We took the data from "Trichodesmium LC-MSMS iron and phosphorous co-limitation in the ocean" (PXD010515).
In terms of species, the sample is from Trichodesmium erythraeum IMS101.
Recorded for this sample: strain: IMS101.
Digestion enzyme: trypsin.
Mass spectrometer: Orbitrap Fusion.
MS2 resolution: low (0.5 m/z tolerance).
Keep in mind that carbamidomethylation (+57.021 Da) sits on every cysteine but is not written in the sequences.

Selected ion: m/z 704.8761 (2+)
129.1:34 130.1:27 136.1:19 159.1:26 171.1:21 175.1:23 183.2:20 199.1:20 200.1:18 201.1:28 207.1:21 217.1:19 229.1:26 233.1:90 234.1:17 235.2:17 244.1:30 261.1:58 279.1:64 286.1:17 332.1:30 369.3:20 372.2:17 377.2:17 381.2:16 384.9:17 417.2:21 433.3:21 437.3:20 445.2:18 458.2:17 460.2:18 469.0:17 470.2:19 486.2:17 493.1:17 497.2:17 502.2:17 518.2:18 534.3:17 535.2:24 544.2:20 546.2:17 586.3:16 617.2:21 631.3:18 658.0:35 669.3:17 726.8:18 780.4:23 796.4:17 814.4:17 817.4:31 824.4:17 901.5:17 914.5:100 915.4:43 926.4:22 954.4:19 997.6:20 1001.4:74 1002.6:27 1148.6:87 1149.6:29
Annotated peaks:
ion	m/z
y1 +R	175.1
y3 +EE	433.3
y4 +I	546.2
y5 +A	617.2
y7 +LS	817.4
y8 +P	914.5
y9 +S	1001.4
y10 +F	1148.6
y11++ +I	631.3
b2 +FI	261.1
y2-H2O	286.1
a2	233.1
y8 iso1	915.4
y9 iso1	1002.6
y10 iso1	1149.6
Candidates:
* FIFSPLSAIEER	99%
Formula: C66H101N15O19
Calculated mass: 1407.7398 Da
Error: -1.5 ppm
Bond coverage: 9 of 11
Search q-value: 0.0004
From protein: Cytochrome P450 (Tery_3693, Q10YC0)
Location: 21-32
Organism: Trichodesmium erythraeum
Precursor neutral mass: 1407.738 Da